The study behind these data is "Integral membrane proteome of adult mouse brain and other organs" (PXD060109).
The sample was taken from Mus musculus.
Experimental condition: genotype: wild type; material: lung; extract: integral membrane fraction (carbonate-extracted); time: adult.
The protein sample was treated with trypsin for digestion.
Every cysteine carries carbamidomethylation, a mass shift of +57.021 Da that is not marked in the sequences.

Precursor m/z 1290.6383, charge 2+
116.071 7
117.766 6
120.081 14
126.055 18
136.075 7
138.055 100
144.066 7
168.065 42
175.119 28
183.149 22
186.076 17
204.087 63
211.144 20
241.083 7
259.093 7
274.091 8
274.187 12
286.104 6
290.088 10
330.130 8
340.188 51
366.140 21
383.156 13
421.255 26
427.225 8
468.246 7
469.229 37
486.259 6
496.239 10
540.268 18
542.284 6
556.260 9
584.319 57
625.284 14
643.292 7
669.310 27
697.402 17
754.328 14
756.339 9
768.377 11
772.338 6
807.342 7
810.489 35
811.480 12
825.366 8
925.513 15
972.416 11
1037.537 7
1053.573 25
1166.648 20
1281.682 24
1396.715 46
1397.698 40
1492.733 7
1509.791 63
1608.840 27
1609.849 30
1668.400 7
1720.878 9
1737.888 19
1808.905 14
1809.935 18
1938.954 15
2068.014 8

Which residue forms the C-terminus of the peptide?
R, arginine.

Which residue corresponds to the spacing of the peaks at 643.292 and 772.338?
The observed gap, 129.046, agrees with the residue mass of glutamate (E), 129.043.

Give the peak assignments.
y1+ +R (175.119); y2+ +V (274.187); y3+ +F (421.255); y4+ +Y (584.319); y5+ +I (697.402); y6+ +L (810.489); y7+ +D (925.513); y8+ +Q (1053.573); y9+ +I (1166.648); y10+ +D (1281.682); y11+ +D (1396.715); y12+ +L (1509.791); y14+ +EV (1737.888); b6+ (643.292); b7+ +E (772.338); b9+ +AE (972.416); y14-NH3+ (1720.878); b3-H2O+ (286.104); b4-H2O+ (383.156); b5-H2O+ (496.239); b6-H2O+ (625.284); b7-H2O+ (754.328); b8-H2O+ (825.366); int(PL-CO) (183.149); int(PL) (211.144); int(EE-H2O) (241.083); int(EE) (259.093); int(EEA) (330.130); int(PLE) (340.188); int(PLEE) (469.229); int(PLEEA) (540.268); int(PLEEAE) (669.310); imm(F) (120.081); imm(Y) (136.075)

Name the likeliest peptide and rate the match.
ESSPLEEAEVLDDIQDLIYFVR (confidence 99%)

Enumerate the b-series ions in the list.
b6, b7 and b9.

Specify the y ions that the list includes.
y1, y2, y3, y4, y5, y6, y7, y8, y9, y10, y11, y12 and y14.